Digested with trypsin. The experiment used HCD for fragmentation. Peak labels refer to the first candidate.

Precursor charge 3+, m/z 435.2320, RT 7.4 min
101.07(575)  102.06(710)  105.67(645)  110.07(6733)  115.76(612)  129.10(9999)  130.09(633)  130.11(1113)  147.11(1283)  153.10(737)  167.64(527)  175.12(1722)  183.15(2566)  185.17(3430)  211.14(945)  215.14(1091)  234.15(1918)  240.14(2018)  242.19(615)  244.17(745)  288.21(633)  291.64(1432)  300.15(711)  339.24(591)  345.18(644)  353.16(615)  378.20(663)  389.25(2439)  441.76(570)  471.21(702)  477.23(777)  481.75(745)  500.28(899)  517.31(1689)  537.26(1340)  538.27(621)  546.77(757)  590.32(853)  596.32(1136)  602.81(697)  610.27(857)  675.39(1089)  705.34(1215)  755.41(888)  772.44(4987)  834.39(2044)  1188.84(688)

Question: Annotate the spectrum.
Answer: y1 = 147.11; y2 = 234.15; y4 = 477.23; y5 = 590.32; y6 = 705.34; y7 = 834.39; y8(2+) = 481.75; y10(2+) = 602.81; y1-18 = 129.10; y1-17 = 130.09; y3-18 = 345.18; y9-18(2+) = 537.26; a2 = 185.17; immonium E = 102.06; y1-18 isotope = 130.11

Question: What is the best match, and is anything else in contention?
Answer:
  VIEKEDLNESK, almost certain, 99%

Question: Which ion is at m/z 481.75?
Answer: m/z 481.75 is due to y8(2+), that is, the last 8 residues (KEDLNESK), charge 2+.

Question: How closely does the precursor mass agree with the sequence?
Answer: A theoretical m/z of 435.2295 puts the error at +5.7 ppm.

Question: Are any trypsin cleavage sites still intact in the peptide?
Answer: 1 (after K4).

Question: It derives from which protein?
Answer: ATP-dependent permease MDL2, mitochondrial (MDL2, P33311), residues 703 to 713.